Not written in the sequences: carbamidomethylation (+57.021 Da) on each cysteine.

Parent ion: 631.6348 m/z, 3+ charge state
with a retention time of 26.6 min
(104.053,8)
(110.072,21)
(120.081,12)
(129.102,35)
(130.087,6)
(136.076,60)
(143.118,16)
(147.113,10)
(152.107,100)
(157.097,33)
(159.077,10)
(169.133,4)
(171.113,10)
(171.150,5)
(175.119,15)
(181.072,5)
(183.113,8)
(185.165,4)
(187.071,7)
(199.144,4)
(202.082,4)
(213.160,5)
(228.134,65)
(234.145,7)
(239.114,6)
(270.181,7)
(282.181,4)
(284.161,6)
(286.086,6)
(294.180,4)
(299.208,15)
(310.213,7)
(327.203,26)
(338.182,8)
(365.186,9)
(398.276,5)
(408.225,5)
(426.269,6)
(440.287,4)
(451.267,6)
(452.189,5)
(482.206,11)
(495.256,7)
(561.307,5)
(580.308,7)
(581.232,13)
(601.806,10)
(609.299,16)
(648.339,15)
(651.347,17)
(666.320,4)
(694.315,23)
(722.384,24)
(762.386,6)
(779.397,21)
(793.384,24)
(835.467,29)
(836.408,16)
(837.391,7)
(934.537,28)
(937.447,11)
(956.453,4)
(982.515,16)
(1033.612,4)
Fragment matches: 147.113 = y1+, 234.145 = y2+, 365.186 = y3+, 561.307 = y4+, 648.339 = y5+, 836.408 = y7+, 937.447 = y8+, 187.071 = b2+, 452.189 = b5+, 581.232 = b6+, 694.315 = b7+, 793.384 = b8+, 956.453 = b9+, 129.102 = y1-H2O+, 130.087 = y1-NH3+, 159.077 = a2+, 666.320 = a7+, 104.053 = imm. M, 110.072 = imm. H, 136.076 = imm. Y
Peptide: DAAGHELVYTGMSK(cr)MSK
Match confidence: very strong
Also possible: n/a
Theoretical neutral mass: 1891.8808 Da | Precursor error: +0.9 ppm | Cleavages seen: 12 of 16 | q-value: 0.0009 | Residues whose order the peaks leave open: D1-A2, A3-H5, G11-M12

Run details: Sample origin: Escherichia coli. The sample: material: whole-cell protein; genotype: wild type; extract: crotonyl-lysine peptide enrichment. The protein sample was treated with trypsin for digestion. Instrument and fragmentation method: Q Exactive, HCD.